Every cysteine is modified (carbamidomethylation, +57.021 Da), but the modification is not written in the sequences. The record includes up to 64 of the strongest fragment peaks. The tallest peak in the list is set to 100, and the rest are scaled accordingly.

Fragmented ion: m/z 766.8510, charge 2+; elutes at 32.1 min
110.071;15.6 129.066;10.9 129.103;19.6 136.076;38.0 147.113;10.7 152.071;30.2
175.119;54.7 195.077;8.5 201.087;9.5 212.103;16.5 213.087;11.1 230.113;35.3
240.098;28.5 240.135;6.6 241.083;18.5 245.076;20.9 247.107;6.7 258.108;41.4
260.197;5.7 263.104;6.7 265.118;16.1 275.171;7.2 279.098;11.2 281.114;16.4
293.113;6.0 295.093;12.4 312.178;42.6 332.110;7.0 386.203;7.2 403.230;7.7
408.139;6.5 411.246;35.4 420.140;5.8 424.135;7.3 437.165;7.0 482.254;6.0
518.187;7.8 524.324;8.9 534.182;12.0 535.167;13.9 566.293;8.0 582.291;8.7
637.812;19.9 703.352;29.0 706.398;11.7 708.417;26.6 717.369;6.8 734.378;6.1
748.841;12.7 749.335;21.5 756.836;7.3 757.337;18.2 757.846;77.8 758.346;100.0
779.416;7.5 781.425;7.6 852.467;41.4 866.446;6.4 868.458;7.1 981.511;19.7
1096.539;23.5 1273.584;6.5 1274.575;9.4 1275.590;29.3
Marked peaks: none made
First choice: no peptide assigned

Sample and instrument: Origin (species): Mus musculus. Whole mouse brain lysed in SDC, reduced/alkylated, trypsin digested, HLB-SPE cleanup; Easy-nLC 1000 with 7 cm C18-AQ column, 12 or 120 min gradients, Q Exactive positive mode, top-15 DDA HCD. Sample conditions: material: brain tryptic digest; dose: 100 ng peptide injected. Cleaved with trypsin. The mass spectrometer used was Q Exactive, with HCD as the fragmentation method.